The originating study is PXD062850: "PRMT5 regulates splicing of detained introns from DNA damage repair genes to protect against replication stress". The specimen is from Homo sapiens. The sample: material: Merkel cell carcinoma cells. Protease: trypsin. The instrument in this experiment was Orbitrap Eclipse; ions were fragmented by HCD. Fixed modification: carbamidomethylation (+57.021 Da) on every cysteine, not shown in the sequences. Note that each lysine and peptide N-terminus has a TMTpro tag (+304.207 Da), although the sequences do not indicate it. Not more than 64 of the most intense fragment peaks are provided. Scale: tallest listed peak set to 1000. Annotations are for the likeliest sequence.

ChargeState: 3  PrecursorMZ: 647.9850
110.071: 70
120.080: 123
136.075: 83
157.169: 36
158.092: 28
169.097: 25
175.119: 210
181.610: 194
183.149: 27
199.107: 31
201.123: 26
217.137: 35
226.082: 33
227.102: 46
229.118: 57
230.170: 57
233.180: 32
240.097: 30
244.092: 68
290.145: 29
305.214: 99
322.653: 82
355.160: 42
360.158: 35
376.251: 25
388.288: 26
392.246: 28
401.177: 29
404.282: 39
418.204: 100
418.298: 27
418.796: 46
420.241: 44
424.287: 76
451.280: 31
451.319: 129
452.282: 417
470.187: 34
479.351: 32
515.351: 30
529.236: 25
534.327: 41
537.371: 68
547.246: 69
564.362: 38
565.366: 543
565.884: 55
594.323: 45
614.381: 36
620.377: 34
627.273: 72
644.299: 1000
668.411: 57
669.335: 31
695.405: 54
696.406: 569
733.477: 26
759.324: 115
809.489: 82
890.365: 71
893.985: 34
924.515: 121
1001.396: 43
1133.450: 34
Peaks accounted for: 175.119: y1, 290.145: y2, 418.204: y3, 547.246: y4, 644.299: y5, 322.653: y5++, 759.324: y6, 890.365: y7, 1133.450: y9, 452.282: b1, 565.366: b2, 696.406: b3, 809.489: b4, 924.515: b5, 158.092: y1-NH3, 401.177: y3-NH3, 529.236: y4-H2O, 627.273: y5-NH3, 1001.396: y8-NH3, 424.287: a1, 537.371: a2, 668.411: a3, 199.107: int(PE-CO), 201.123: int(LD-CO), 227.102: int(PE), 229.118: int(LD), 244.092: int(DQ), 355.160: int(PEQ), 360.158: int(MLD), 470.187: int(DPEQ), 120.080: Imm-F, 305.214: cleaved tag
Possible sequences: {"FIMLDQMDPEQDR": "99%"}
Mods: only the fixed ones | Precursor error: +1.8 ppm | Share of listed intensity explained: 75% | Backbone bonds with an ion: 12 of 12 | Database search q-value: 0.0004 | From protein: DNA replication licensing factor MCM3 (MCM3, P25205) | Position in protein: 483-495 | Organism: Homo sapiens